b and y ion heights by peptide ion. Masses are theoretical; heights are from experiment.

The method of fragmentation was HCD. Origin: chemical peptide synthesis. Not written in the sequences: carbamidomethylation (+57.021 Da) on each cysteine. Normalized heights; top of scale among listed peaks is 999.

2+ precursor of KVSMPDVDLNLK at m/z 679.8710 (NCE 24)
{147.113, 90} [y1]
{228.171, 210} [b2]
{260.197, 60} [y2]
{315.203, 50} [b3]
{374.240, 50} [y3]
{446.243, 390} [b4]
{457.253, 40} [y8^2]
{487.324, 230} [y4]
{602.351, 40} [y5]
{606.818, 40} [b11^2]
{615.824, 40} [y11^2]
{658.323, 120} [b6]
{701.419, 100} [y6]
{757.391, 40} [b7]
{816.446, 50} [y7]
{872.418, 220} [b8]
{913.499, 999} [y8]
{985.502, 50} [b9]
{1044.539, 150} [y9]
{1099.545, 150} [b10]
{1131.571, 899} [y10]
{1212.629, 130} [b11]
{1230.640, 400} [y11]

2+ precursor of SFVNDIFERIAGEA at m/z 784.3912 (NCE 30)
{235.108, 999} [b2]
{276.119, 50} [y3]
{334.176, 220} [b3]
{448.219, 60} [b4]
{554.775, 110} [b9^2]
{563.246, 150} [b5]
{616.341, 170} [y6]
{745.384, 240} [y7]
{892.452, 899} [y8]
{1005.536, 340} [y9]
{1108.542, 150} [b9]
{1120.563, 330} [y10]
{1221.626, 80} [b10]
{1234.606, 699} [y11]
{1292.663, 200} [b11]
{1333.675, 190} [y12]

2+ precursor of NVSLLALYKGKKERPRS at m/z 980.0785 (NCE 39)
{214.119, 999} [b2]
{301.151, 370} [b3]
{359.204, 300} [y3]
{414.235, 120} [b4]
{515.305, 200} [y4]
{527.319, 200} [b5]
{598.356, 210} [b6]
{681.404, 110} [y11^2]
{711.440, 100} [b7]
{716.923, 120} [y12^2]
{873.523, 140} [y15^2]
{957.559, 180} [y8]
{1085.654, 110} [y9]
{1248.717, 100} [y10]
{1361.801, 100} [y11]

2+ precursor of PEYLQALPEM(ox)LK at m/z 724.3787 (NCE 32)
{147.113, 130} [y1]
{227.103, 969} [b2]
{260.197, 50} [y2]
{390.166, 769} [b3]
{407.232, 90} [y3]
{503.250, 170} [b4]
{536.275, 30} [y4]
{631.309, 110} [b5]
{633.328, 999} [y5]
{702.346, 150} [b6]
{746.412, 220} [y6]
{815.430, 90} [b7]
{817.449, 310} [y7]
{945.507, 210} [y8]
{1041.525, 20} [b9]
{1058.591, 140} [y9]
{1221.655, 130} [y10]
{1350.697, 50} [y11]

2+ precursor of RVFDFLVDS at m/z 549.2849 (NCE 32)
{106.050, 120} [y1]
{221.077, 320} [y2]
{320.145, 20} [y3]
{403.245, 20} [b3]
{518.272, 340} [b4]
{665.341, 669} [b5]
{778.425, 999} [b6]
{877.493, 370} [b7]
{992.520, 100} [b8]

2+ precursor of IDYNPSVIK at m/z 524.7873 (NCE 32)
{147.113, 200} [y1]
{229.118, 480} [b2]
{260.197, 170} [y2]
{359.265, 50} [y3]
{392.182, 40} [b3]
{446.297, 80} [y4]
{543.350, 999} [y5]
{657.393, 300} [y6]
{789.378, 50} [b7]
{820.456, 779} [y7]
{935.483, 929} [y8]

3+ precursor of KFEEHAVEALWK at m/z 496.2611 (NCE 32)
{147.113, 762} [y1]
{276.171, 34} [b2]
{333.192, 999} [y2]
{336.161, 847} [b5^2]
{371.680, 389} [b6^2]
{405.213, 34} [b3]
{421.214, 135} [b7^2]
{446.276, 186} [y3]
{477.264, 169} [y8^2]
{485.735, 372} [b8^2]
{517.313, 339} [y4]
{521.254, 525} [b9^2]
{534.256, 186} [b4]
{541.785, 119} [y9^2]
{577.796, 68} [b10^2]
{606.306, 203} [y10^2]
{646.356, 643} [y5]
{670.835, 68} [b11^2]
{671.315, 389} [b5]
{679.841, 982} [y11^2]
{742.352, 203} [b6]
{745.424, 576} [y6]
{816.461, 474} [y7]
{841.420, 51} [b7]
{953.520, 85} [y8]
{970.463, 51} [b8]
{1041.500, 203} [b9]
{1082.563, 51} [y9]
{1154.584, 135} [b10]